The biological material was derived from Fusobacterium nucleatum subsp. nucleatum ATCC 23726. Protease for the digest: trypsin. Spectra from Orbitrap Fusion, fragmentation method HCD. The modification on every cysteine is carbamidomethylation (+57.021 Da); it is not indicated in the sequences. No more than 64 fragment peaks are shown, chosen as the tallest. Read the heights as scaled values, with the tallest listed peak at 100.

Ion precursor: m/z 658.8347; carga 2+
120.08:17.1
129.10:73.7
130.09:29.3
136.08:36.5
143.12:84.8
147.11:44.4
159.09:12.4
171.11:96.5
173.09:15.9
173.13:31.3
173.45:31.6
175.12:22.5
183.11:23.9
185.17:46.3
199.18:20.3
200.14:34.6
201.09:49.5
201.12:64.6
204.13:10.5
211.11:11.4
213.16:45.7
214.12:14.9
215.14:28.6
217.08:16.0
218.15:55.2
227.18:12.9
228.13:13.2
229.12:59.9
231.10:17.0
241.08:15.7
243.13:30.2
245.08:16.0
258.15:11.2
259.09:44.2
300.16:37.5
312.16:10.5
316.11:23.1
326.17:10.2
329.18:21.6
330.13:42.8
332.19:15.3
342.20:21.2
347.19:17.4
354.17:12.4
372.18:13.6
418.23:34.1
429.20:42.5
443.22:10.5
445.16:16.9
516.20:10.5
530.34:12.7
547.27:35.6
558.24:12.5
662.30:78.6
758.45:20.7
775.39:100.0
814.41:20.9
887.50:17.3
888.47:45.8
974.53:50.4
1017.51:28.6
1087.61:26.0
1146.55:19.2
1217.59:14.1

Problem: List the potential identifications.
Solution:
  VAEEIIDEAEAK: secure

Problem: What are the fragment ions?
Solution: y1-H2O (129.10), y1-NH3 (130.09), a2 (143.12), y1 (147.11), b2 (171.11), int(AE-CO) (173.09), int(II-CO) (199.18), y2-H2O (200.14), int(AE) (201.09), y2-NH3 (201.12), int(EI-CO) (215.14), int(DE-CO) (217.08), y2 (218.15), int(II) (227.18), int(ID) (229.12), int(EE-CO) (231.10), int(EE-H2O) (241.08), int(EI) (243.13), int(DE) (245.08), int(EE) (259.09), b3 (300.16), int(DEA) (316.11), y3-H2O (329.18), int(AEE) (330.13), int(IID) (342.20), y3 (347.19), int(EEI-H2O) (354.17), int(EEI) (372.18), y4 (418.23), b4 (429.20), int(AEEI) (443.22), int(DEAE) (445.16), y5 (547.27), y6 (662.30), y7 (775.39), y8 (888.47), y9 (1017.51), y10 (1146.55), y11 (1217.59)

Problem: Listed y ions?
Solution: y1, y2, y3, y4, y5, y6, y7, y8, y9, y10 and y11.

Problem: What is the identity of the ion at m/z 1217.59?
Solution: Identity of m/z 1217.59: y11 - the last 11 residues (AEEIIDEAEAK), charge 1+.

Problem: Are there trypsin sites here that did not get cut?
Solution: The peptide contains none.